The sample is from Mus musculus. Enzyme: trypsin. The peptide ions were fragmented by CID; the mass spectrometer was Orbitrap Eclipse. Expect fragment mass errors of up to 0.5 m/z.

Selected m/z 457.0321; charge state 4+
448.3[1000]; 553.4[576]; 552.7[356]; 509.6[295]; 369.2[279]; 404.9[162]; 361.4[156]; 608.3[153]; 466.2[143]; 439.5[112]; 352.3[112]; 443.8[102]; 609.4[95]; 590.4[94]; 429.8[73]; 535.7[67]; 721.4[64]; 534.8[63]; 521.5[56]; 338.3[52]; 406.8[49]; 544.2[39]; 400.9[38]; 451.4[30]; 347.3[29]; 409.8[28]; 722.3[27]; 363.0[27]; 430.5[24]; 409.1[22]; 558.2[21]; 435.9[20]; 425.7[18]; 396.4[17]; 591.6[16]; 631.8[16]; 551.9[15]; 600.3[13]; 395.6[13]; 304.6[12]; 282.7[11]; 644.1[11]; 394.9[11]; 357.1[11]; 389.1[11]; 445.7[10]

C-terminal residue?
The residue is lysine (K).

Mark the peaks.
m/z 451.4: y_1 +K[+304.2071]
m/z 466.2: y_5++
m/z 509.6: y_6++ +S
m/z 552.7: y_7++ +S
m/z 369.2: y_7+++
m/z 521.5: b_2 +[+304.2071]-TD
m/z 608.3: b_3 +S
m/z 721.4: b_4 +L
m/z 361.4: b_4++
m/z 404.9: b_5++ +S
m/z 448.3: b_6++ +S
m/z 590.4: b_3-H2O
m/z 439.5: b_6-H2O++
m/z 591.6: b_3-H2O 13C
m/z 722.3: b_4 13C

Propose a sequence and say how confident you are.
1. [+304.2071]-TDSLSSLRPIK[+304.2071] [99%]